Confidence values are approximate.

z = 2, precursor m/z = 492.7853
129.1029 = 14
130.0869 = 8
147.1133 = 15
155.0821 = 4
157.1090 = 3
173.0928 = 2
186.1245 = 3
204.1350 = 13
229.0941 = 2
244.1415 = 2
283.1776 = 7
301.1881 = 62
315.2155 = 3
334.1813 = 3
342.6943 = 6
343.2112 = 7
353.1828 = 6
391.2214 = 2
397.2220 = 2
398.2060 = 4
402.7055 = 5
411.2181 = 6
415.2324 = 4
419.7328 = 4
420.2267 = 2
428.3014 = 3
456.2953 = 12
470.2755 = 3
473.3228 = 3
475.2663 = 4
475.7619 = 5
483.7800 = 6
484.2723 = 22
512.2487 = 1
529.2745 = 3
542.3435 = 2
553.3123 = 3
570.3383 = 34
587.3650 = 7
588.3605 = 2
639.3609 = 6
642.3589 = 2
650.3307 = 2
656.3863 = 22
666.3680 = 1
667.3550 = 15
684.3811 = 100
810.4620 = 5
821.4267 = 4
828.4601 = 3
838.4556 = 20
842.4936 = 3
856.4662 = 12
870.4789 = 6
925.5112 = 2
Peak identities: 147.1133 (y1 +K), 204.1350 (y2 +G), 301.1881 (y3 +P), 415.2324 (y4 +N), 529.2745 (y5 +N), 642.3589 (y6 +L), 828.4601 (y8 +SV), 244.1415 (b2 +RS), 343.2112 (b3 +V), 456.2953 (b4 +L), 570.3383 (b5 +N), 684.3811 (b6 +N), 342.6943 (b6^2+), 391.2214 (b7^2+ +P), 838.4556 (b8 +G), 419.7328 (b8^2+), 129.1029 (y1-H2O), 130.0869 (y1-NH3), 186.1245 (y2-H2O), 283.1776 (y3-H2O), 397.2220 (y4-H2O), 398.2060 (y4-NH3), 512.2487 (y5-NH3), 553.3123 (b5-NH3), 666.3680 (b6-H2O), 667.3550 (b6-NH3), 334.1813 (b6-NH3^2+), 821.4267 (b8-NH3), 411.2181 (b8-NH3^2+), 315.2155 (a3), 428.3014 (a4), 542.3435 (a5), 656.3863 (a6), 810.4620 (a8), 483.7800 (parent-H2O^2+), 484.2723 (parent-NH3^2+), 155.0821 (internal-PG), 229.0941 (internal-NN)
Hits:
1. RSVLNNPGK [near certain, 99%]
Modifications: none
Error: +4.9 ppm
Bonds covered: 8 of 8
Protein: Voltage-dependent L-type calcium channel subunit beta-3 (CACNB3, P54284)
Location: 226-234
Protein's organism: Homo sapiens
Neutral mass: 983.556 Da
Residues whose order the peaks leave open: none

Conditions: Species of origin: Homo sapiens. Enzymatic digestion was performed using trypsin. Ion dissociation was performed by HCD.